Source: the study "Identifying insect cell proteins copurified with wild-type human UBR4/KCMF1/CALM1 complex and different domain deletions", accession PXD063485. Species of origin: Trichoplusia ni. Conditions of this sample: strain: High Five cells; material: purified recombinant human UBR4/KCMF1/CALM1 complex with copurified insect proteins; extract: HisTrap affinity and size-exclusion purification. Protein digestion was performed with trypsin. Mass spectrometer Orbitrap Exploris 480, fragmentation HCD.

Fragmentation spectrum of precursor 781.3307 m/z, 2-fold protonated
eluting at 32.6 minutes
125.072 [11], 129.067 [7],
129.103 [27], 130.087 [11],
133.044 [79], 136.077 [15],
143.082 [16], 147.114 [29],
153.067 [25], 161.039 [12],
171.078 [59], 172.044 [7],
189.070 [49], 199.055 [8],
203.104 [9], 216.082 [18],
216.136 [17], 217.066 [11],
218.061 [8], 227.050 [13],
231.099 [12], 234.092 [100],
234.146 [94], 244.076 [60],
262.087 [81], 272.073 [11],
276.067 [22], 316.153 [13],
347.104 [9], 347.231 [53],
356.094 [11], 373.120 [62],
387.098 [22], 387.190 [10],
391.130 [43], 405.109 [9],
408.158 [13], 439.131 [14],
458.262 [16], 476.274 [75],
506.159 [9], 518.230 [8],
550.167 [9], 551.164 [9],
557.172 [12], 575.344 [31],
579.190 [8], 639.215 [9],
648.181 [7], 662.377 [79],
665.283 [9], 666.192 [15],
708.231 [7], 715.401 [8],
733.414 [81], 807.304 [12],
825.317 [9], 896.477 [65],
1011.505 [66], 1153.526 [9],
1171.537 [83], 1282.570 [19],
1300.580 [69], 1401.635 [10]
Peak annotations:
- y1 +K, 147.114
- y2 +S, 234.146
- y3 +L, 347.231
- y4 +E, 476.274
- y5 +V, 575.344
- y6 +S, 662.377
- y7 +A, 733.414
- y8 +Y, 896.477
- y9 +D, 1011.505
- y10 +C[Carbamidomethyl], 1171.537
- y11 +E, 1300.580
- y12 +T, 1401.635
- b2 +C[Carbamidomethyl]T, 262.087
- b3 +E, 391.130
- b4 +C[Carbamidomethyl], 551.164
- b5 +D, 666.192
- y1-H2O, 129.103
- y1-NH3, 130.087
- y2-H2O, 216.136
- y4-H2O, 458.262
- y7-H2O, 715.401
- y10-H2O, 1153.526
- y11-H2O, 1282.570
- b2-H2O, 244.076
- b3-H2O, 373.120
- b5-H2O, 648.181
- a1, 133.044
- a2, 234.092
- int TE-CO, 203.104
- int TE, 231.099
- int C[Carbamidomethyl]D, 276.067
- int SVE, 316.153
- int EC[Carbamidomethyl]D-H2O, 387.098
- int ASVE, 387.190
- int EC[Carbamidomethyl]D, 405.109
- int C[Carbamidomethyl]DY, 439.131
- int TEC[Carbamidomethyl]D, 506.159
- Y immonium, 136.077
Leading candidate: C[Carbamidomethyl]TEC[Carbamidomethyl]DYASVELSK
ID confidence: 0.99
Calculated monoisotopic mass: 1560.6436 Da
Precursor mass error: +2.1 ppm
Bonds covered: 12 of 12
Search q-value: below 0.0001
Neutral mass: 1560.647 Da
Stretches of unproven order: none